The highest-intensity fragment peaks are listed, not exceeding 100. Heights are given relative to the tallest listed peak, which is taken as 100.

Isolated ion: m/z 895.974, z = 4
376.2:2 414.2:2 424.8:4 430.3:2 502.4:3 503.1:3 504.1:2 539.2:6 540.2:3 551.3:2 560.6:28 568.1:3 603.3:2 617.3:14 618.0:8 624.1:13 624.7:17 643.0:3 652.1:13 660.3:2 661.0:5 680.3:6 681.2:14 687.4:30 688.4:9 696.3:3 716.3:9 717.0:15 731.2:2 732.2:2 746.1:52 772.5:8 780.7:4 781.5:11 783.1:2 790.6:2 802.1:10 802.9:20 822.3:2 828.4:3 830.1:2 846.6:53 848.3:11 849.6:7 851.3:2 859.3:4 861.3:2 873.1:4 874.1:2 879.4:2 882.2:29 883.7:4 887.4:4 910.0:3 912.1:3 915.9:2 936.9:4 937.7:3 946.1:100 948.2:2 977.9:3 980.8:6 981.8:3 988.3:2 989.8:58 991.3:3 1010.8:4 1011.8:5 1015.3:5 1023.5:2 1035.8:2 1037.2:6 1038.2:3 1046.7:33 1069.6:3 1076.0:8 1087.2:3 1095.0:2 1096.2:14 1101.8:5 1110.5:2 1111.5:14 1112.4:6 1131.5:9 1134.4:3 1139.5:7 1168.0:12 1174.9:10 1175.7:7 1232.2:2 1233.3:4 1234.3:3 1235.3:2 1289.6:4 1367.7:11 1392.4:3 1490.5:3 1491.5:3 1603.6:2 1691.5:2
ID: [TMT6plex]-ALTQESC[Carbamidomethyl]DVSAVLSQAMEALQDRPVLYK[TMT6plex]
P(correct): 99%
PTMs: a TMT 6/10/11-plex tag on the N-terminus, carbamidomethylation on C7 and a TMT 6/10/11-plex tag on K28; Cleavages seen: 15 of 27; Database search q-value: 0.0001; Protein match: Conserved oligomeric Golgi complex subunit 6 (Cog6, Q8R3I3); Residues the ladder does not order: A1-L2, T3-E5, S6-D8, A11-V12, A16-E18, D22-R23, P24-L26, Y27-K28
Peak annotations: y2 +YK[TMT6plex] = 539.2, y5 +PVL = 848.3, y5^2 = 424.8, y7^2 +DR = 560.6, y8^2 +Q = 624.7, y9^2 +L = 681.2, y13^2 = 882.2, y14^2 +Q = 946.1, y15^2 +S = 989.8, y18^2 +AVL = 1131.5, y19^2 +S = 1174.9, b2 +[TMT6plex]-AL = 414.2, b5 +TQE = 772.5, b8 +SC[Carbamidomethyl]D = 1134.4, b9^2 +V = 617.3, b12^2 +SAV = 746.1, b15^2 +LSQ = 910.0, b18^2 +AME = 1076.0, b19^2 +A = 1111.5, b20^2 +L = 1168.0

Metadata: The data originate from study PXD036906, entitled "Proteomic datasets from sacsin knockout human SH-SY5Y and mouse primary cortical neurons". Sample organism: Mus musculus. Digestion enzyme: trypsin. Fragmentation = CID. Fragment tolerance: 0.5 m/z.